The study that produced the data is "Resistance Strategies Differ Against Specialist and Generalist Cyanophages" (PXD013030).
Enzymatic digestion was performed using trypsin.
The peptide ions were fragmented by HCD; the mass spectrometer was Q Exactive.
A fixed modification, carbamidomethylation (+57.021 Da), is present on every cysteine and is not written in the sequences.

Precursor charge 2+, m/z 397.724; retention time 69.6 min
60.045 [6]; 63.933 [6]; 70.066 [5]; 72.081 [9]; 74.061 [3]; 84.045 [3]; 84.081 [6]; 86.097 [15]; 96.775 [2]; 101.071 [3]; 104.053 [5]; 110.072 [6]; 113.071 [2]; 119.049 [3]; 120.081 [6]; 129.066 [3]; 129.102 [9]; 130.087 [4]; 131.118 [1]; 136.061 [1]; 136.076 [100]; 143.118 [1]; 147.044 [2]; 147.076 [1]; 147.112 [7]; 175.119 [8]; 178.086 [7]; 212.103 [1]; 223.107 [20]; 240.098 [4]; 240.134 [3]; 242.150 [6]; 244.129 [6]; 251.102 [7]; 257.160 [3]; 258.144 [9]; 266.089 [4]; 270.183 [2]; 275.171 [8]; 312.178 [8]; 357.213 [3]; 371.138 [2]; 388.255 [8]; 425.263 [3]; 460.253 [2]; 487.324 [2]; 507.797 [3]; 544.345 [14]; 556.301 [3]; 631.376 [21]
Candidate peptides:
1. YSGVLQK: 99%
PTMs: none | Elemental formula: C36H59N9O11 | Explained intensity: 74% | Observed mass: 793.433 Da
Labelled peaks: 60.045 imm. S | 72.081 imm. V | 84.045 imm. Q-17 | 84.081 imm. K-17 | 86.097 imm. L/I | 101.071 imm. Q | 129.102 y1-18 | 130.087 y1-17 | 136.076 imm. Y | 147.112 y1 | 223.107 a2 | 242.150 LQ internal | 244.129 SGV internal | 251.102 b2 | 257.160 y2-18 | 258.144 y2-17 | 270.183 GVL internal | 275.171 y2 | 357.213 SGVL internal | 388.255 y3 | 487.324 y4 | 544.345 y5 | 631.376 y6